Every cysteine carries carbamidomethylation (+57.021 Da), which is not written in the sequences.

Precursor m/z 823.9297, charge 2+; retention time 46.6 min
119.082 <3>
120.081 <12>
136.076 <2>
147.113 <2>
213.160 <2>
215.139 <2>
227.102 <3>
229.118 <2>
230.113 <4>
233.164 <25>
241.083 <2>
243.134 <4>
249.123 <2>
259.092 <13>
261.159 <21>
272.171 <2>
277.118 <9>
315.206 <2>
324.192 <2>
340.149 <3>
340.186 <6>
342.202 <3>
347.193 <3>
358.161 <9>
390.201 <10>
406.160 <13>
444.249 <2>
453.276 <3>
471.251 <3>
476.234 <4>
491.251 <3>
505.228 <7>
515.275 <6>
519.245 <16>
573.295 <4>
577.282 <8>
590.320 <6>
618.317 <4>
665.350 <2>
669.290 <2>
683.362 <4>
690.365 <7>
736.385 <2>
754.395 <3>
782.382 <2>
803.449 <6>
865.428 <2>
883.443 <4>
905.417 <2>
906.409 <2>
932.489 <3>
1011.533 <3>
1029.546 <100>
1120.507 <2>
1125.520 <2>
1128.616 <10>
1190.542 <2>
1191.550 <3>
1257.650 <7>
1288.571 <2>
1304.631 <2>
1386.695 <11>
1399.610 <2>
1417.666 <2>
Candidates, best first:
- LFEEVPELLTEAEK (99%)
PTMs: none
Error: -0.1 ppm
Protein: Bifunctional purine biosynthesis protein ATIC (ATIC, P31939)
Organism: Homo sapiens
Precursor neutral mass: 1645.845 Da
Residues whose order the peaks leave open: L1-F2, A12-E13
Labelled peaks: imm(F) (120.081), y1+ (147.113), int(LT) (215.139), int(PE) (227.102), int(EV) (229.118), a2+ (233.164), int(EE-H2O) (241.083), int(EL) (243.134), int(FE-CO) (249.123), int(EE) (259.092), b2+ (261.159), int(FE) (277.118), int(EEV-H2O) (340.149), int(PEL) (340.186), y3+ (347.193), int(EEV) (358.161), b3+ (390.201), int(FEE) (406.160), y4+ (476.234), a4+ (491.251), int(FEEV) (505.228), y9++ (515.275), b4+ (519.245), y5+ (577.282), a5+ (590.320), b5+ (618.317), int(PELLTE) (683.362), y6+ (690.365), y7+ (803.449), y8+ (932.489), y9-H2O+ (1011.533), y9+ (1029.546), y10+ (1128.616), y11+ (1257.650), y12+ (1386.695)

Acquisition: organism=Homo sapiens. Conditions of this sample: run type: fraction series; strain: Hep3B; material: cells; health: hepatocellular carcinoma; method: Q Exactive, data-dependent LC-MS/MS; fraction: fraction 3. Fragmentation type: HCD.